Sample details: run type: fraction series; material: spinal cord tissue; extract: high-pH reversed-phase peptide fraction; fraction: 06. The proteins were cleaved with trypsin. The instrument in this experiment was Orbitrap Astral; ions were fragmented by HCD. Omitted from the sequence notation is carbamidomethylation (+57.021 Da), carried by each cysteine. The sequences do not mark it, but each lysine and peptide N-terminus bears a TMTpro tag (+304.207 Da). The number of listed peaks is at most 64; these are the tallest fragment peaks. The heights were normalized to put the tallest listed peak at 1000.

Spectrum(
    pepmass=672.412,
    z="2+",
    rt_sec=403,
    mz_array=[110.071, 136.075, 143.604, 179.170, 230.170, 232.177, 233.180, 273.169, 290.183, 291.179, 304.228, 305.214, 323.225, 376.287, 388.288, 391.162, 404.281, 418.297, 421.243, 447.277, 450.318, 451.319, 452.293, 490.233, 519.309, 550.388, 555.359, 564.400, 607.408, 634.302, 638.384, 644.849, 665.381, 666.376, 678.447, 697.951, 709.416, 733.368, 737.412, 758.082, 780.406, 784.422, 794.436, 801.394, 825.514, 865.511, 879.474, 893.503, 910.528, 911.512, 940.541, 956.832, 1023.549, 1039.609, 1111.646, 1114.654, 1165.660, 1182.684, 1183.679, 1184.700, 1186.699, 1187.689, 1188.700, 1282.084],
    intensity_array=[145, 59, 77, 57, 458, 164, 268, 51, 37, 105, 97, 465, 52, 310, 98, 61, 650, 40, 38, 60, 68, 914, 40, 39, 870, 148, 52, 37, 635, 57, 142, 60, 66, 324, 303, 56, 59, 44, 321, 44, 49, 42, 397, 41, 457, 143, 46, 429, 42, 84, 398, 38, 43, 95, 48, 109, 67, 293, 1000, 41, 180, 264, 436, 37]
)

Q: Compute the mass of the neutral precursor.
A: Mass (neutral) 1342.809 Da, computed as (m/z − 1.00728) × 2.

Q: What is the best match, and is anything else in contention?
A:
1) VDFAGVK: 99%

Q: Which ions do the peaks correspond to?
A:
451.319: y1
550.388: y2
607.408: y3
678.447: y4
825.514: y5
940.541: y6
404.281: b1
519.309: b2
666.376: b3
737.412: b4
794.436: b5
893.503: b6
376.287: a1
638.384: a3
709.416: a4
865.511: a6
391.162: DFAG internal
305.214: cleaved tag

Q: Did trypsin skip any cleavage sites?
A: No, none.